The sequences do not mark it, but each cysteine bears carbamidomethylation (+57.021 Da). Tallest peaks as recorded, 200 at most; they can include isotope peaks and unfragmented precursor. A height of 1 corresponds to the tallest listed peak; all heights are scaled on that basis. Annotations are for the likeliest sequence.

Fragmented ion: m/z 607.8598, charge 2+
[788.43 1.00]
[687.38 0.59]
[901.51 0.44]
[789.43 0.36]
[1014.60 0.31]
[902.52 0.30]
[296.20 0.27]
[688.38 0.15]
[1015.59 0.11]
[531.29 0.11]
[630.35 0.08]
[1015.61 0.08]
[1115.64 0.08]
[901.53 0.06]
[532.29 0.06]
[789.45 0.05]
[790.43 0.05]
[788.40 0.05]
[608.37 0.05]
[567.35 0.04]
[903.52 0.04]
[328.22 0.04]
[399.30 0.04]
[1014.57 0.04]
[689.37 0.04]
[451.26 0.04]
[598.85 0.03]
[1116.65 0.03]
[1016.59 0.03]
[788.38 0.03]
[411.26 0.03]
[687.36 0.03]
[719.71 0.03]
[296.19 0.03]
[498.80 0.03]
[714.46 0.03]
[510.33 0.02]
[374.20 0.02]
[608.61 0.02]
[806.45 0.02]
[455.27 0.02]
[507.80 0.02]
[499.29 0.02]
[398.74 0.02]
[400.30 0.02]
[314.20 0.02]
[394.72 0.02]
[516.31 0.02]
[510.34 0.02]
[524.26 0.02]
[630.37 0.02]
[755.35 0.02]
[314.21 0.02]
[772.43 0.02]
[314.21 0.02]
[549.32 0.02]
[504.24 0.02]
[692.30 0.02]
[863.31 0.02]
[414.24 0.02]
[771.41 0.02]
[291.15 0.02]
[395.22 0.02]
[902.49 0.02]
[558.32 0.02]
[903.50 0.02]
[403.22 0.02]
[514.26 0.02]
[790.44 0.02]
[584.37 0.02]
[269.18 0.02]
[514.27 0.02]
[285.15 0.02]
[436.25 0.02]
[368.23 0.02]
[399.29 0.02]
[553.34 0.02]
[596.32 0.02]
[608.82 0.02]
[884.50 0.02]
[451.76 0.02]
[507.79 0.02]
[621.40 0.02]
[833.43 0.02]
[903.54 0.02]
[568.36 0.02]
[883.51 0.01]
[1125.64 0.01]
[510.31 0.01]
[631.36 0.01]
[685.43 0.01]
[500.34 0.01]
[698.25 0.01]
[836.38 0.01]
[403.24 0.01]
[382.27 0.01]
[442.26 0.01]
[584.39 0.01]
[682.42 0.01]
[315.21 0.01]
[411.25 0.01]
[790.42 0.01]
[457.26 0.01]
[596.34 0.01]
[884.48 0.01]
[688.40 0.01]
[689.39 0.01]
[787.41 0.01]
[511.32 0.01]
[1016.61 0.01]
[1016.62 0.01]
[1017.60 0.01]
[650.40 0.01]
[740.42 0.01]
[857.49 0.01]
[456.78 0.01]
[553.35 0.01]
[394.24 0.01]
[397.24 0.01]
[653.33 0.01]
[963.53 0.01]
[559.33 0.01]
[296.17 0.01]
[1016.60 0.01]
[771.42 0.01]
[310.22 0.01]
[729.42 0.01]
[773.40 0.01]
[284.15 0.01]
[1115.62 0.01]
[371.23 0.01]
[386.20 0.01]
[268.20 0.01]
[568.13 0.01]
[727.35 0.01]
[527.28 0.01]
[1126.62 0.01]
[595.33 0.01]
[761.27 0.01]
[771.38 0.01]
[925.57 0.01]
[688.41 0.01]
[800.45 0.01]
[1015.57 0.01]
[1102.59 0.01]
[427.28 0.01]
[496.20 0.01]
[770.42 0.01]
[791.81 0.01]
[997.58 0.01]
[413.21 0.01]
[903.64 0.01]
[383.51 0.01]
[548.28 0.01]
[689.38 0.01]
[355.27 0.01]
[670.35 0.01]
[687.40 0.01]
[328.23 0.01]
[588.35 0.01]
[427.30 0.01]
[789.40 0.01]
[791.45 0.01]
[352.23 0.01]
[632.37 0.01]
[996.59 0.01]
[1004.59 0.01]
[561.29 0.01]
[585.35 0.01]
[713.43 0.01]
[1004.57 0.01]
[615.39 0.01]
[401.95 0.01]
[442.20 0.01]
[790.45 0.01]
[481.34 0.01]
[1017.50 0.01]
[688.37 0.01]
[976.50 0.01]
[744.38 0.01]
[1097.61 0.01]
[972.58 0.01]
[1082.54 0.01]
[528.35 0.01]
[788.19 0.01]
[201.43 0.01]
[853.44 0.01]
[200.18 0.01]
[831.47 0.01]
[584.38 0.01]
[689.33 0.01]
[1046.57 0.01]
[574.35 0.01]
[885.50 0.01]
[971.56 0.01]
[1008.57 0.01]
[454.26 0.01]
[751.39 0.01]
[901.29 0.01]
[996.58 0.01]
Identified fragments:
m/z 403.22: y3 +LDR
m/z 531.29: y4 +Q
m/z 630.35: y5 +V
m/z 687.38: y6 +G
m/z 788.43: y7 +T
m/z 901.51: y8 +I
m/z 451.26: y8^2
m/z 1014.60: y9 +L
m/z 507.80: y9^2
m/z 1115.64: y10 +T
m/z 558.32: y10^2
m/z 314.21: b3 +VTL
m/z 427.30: b4 +I
m/z 925.57: b9
m/z 386.20: y3-NH3
m/z 514.26: y4-NH3
m/z 670.35: y6-NH3
m/z 770.42: y7-H2O
m/z 883.51: y8-H2O
m/z 884.48: y8-NH3
m/z 442.26: y8-H2O^2
m/z 996.58: y9-H2O
m/z 498.80: y9-H2O^2
m/z 499.29: y9-NH3^2
m/z 549.32: y10-H2O^2
m/z 296.20: b3-H2O
m/z 510.33: b5-H2O
m/z 567.35: b6-H2O
m/z 399.29: a4
m/z 598.85: prec-H2O^2
m/z 328.22: int TLI
m/z 371.23: int ITGV
m/z 451.76: y8^2+i
m/z 532.29: y4+i
m/z 631.36: y5+i
m/z 632.37: y5+2i
m/z 688.38: y6+i
m/z 789.43: y7+i
m/z 790.43: y7+2i
m/z 902.52: y8+i
m/z 903.52: y8+2i
m/z 1116.65: y10+i
Match: VTLITGVQLDR, 99%
PTMs: none
Molecular formula: C53H95N15O17
Calculated mass: 1213.7030 Da
Mass error: +1.7 ppm
Matched intensity: 63%
Backbone bonds with an ion: 9 of 10
From protein: Glutamyl-tRNA(Gln) amidotransferase subunit E (gatE, A0ABY6HRA0)
Observed mass: 1213.705 Da
Stretches of unproven order: D10-R11

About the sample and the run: Organism(s): Candidatus Lokiarchaeum ossiferum. Digestion protease: trypsin. The peptides were measured on timsTOF HT.